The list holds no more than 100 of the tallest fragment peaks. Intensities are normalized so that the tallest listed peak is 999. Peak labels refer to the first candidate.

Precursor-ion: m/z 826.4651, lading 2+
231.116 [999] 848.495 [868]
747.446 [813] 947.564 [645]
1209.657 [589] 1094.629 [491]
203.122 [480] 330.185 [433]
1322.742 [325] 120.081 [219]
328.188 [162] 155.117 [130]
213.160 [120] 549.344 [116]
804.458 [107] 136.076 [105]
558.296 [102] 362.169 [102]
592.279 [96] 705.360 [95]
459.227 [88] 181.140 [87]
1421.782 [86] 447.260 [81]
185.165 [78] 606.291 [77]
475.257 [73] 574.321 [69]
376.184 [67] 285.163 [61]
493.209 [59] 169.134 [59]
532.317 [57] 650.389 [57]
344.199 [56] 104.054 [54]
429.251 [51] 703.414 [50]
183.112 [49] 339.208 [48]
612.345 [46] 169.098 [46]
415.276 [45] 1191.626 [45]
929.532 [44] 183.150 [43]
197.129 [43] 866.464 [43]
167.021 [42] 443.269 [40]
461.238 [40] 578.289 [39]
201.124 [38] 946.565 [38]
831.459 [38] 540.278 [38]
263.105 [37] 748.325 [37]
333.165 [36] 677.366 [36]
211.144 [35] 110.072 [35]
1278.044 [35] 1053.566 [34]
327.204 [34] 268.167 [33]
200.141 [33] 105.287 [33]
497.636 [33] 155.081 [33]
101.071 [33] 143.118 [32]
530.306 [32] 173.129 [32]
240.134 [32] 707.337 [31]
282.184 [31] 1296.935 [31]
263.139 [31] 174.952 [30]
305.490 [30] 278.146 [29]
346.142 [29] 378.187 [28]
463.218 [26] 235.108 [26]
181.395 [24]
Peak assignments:
104.05: M immonium
120.08: F immonium
173.13: int VT-28
181.14: y1
183.11: int VT-18
183.15: int PL-28
185.17: int VL-28
201.12: int VT
203.12: a2
211.14: int PL
213.16: int VL
231.12: b2
235.11: int DF-28
263.11: int DF
268.17: int PLG
282.18: y2
328.19: int VLD
330.19: b3
339.21: y3
344.20: int MVL
362.17: int DFV
376.18: int LDF
415.28: a4
443.27: b4
459.23: int MVLD
463.22: int DFVT
475.26: int VLDF
532.32: y5-17
549.34: y5
558.30: b5
650.39: y6
677.37: a6
705.36: b6
747.45: y7
831.46: y8-17
848.50: y8
947.56: y9
1094.63: y10
1209.66: y11
1322.74: y12
Rank 1: VMVLDFVTPTPLGTR(+6) [very high, 99%]
Mods: a heavy SILAC label on R15
Precursor error: +2.8 ppm
Intensity explained: 78%
Bond coverage: 12 of 14
Protein match: Thioredoxin reductase 1, cytoplasmic (TXNRD1, Q16881)
Taxon: Homo sapiens

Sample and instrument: Organism of origin: Homo sapiens. Cleaved with trypsin. Fragmentation was carried out by HCD, with Q Exactive as the instrument.